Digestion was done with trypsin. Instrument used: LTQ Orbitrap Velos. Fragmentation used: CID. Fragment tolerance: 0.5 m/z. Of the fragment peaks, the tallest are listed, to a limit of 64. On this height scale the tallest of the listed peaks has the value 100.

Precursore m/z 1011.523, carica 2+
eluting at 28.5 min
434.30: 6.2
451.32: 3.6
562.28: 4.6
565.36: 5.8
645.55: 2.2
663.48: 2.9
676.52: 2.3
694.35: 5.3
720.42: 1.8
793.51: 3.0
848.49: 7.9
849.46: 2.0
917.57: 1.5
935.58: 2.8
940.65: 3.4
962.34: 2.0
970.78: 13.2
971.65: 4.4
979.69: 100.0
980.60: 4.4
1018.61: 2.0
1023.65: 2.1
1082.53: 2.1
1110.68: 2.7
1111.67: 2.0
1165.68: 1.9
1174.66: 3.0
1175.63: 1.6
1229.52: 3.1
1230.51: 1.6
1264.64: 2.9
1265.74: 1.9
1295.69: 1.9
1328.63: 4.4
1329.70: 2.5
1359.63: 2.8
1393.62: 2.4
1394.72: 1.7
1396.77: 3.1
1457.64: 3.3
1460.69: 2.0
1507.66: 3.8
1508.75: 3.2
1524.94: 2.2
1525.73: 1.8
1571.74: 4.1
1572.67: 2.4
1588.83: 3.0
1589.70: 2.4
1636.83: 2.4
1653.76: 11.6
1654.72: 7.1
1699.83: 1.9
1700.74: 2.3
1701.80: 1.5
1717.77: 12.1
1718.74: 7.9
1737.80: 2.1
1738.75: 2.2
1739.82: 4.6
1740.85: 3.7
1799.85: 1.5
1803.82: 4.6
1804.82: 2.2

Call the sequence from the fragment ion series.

For precursor m/z 1011.523 and charge 2+: neutral mass 2021.031 Da.

y fragments, read from the C-terminus, starting with one water and one proton (19.018):
y1 451.32: +432.30 = K(+304.21)
y2 565.36: +114.04 = N
y3 694.35: +128.99 = E
y4 793.51: +99.16 = V
y5 940.65: +147.14 = F
y7 1174.66: +234.01 = a gap that could be A + Y, or F + S, or H + P, or M(+15.99) + S
y9 1359.63: +184.97 = a gap that could be A + N, or G + Q
y10 1460.69: +101.06 = T
y11 1588.83: +128.14 = Q
Step from the last y ion to MH+: 433.21 = E with the terminal +304.21

Beginning at a proton (1.007), read the b ions from the N-terminus:
b2 562.28: +561.27 = a gap that could be A + W, or C(+57.02) + P, or E + Q, or R + T, after taking off the terminal +304.21
b3 663.48: +101.20 = T
b4 720.42: +56.94 = G
b5 848.49: +128.07 = Q
b6 935.58: +87.09 = S
b7 1082.53: +146.95 = a mass that would fit F, or M(+15.99)
b8 1229.52: +146.99 = F
b9 1328.63: +99.11 = V
b10 1457.64: +129.01 = E
Last b ion to MH+ minus water: 546.39 = a gap that could be K(+304.21) + N

Together the steps give [iTRAQ8plex]-EQTGQS(146.95 Da)FVENK[iTRAQ8plex], with each open stretch written as its mass.

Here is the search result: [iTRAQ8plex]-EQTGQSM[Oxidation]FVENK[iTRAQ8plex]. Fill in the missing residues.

The gap of 146.95 is M[Oxidation], calculated 147.035.
Calculated mass 2021.035 Da; observed 2021.031 Da.

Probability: 99%
Annotated peaks: [(451.32, "y1"), (562.28, "b2"), (565.36, "y2"), (663.48, "b3"), (694.35, "y3"), (720.42, "b4"), (793.51, "y4"), (848.49, "b5"), (849.46, "b5 M+1"), (935.58, "b6"), (940.65, "y5"), (1082.53, "b7"), (1174.66, "y7"), (1175.63, "y7 M+1"), (1229.52, "b8"), (1230.51, "b8 M+1"), (1328.63, "b9"), (1329.70, "b9 M+1"), (1359.63, "y9"), (1457.64, "b10"), (1460.69, "y10"), (1588.83, "y11"), (1589.70, "y11 M+1")]